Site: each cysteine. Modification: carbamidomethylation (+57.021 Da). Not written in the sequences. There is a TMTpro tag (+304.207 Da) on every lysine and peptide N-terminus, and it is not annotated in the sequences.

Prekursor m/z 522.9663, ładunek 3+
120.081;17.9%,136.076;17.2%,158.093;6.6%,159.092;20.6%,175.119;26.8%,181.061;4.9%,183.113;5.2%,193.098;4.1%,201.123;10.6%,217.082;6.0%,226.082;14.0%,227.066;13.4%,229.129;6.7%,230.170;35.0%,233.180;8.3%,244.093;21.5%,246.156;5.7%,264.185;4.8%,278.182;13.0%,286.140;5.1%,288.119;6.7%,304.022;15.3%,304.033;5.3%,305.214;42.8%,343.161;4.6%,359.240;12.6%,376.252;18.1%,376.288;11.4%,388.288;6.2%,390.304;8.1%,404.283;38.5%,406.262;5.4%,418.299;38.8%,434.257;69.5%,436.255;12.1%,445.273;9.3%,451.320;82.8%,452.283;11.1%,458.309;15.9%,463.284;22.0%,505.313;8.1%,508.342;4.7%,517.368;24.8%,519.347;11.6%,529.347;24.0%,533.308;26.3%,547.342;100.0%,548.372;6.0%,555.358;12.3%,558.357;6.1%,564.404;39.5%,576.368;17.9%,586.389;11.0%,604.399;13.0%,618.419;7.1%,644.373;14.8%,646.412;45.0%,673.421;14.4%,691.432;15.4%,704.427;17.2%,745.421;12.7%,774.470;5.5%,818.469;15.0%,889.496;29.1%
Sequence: VLSSMTDAVLAR (confidence 99%)
Mods: only the fixed ones
Chemical formula: C61[13C]7H120N16[15N]2O21S
Error: -0.1 ppm
Share of listed intensity explained: 27%
Cleavages seen: 11 of 11
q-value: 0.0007
Protein: Ornithine transcarbamylase, mitochondrial (Otc, P00481)
Residues: 130-141
Precursor neutral mass: 1565.877 Da
Order not fixed by the main ion series: none
Marked peaks: 305.214 = whole tag; 404.283 = b1; 175.119 = y1; 517.368 = b2; 529.347 = y5; 458.309 = y4; 691.432 = b4; 644.373 = y6; 673.421 = b4-H2O; 604.399 = b3; 745.421 = y7; 359.240 = y3; 376.288 = a1; 586.389 = b3-H2O; 229.129 = y2-NH3; 288.119 = internal TDA; 158.093 = y1-NH3; 246.156 = y2; 286.140 = internal DAV

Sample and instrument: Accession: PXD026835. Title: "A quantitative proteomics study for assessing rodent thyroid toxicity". The sample derives from Rattus norvegicus. Recorded for this sample: strain: Wistar (RjHan:WI), male; material: liver; fraction: 1. Proteins were digested with trypsin. Instrument: Q Exactive HF (fragmentation by HCD).